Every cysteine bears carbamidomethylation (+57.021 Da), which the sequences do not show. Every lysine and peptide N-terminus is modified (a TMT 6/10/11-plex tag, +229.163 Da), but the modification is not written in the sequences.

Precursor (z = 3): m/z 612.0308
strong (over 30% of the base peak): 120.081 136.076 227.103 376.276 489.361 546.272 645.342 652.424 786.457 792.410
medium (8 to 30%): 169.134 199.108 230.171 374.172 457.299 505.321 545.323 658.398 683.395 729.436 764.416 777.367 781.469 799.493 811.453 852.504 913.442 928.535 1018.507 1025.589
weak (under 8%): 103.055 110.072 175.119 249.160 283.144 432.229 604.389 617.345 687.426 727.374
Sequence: DSLLAGPVAEYLK (very high, 99%)
Modified residues: only the fixed ones; Theoretical neutral mass: 1833.0653 Da; Error: +2.8 ppm; Protein's organism: Homo sapiens; Measured neutral mass: 1833.071 Da
Ions assigned: Imm-Y (136.08); whole tag (230.17); y1 (376.28); b2 (432.23); y2 (489.36); y3 (652.42); b4 (658.40); b5 (729.44); y4 (781.47); b6 (786.46); y5 (852.50)

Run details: Sample: Homo sapiens. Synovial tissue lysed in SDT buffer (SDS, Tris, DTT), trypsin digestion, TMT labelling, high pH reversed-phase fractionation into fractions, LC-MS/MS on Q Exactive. Experimental condition: run type: fraction series; material: synovial tissue; mixed groups: rheumatoid arthritis pools and osteoarthritis pools; extract: high pH reversed-phase peptide fraction. The proteins underwent trypsin digestion. Mass spectrometer: Q Exactive. Fragmentation method: HCD.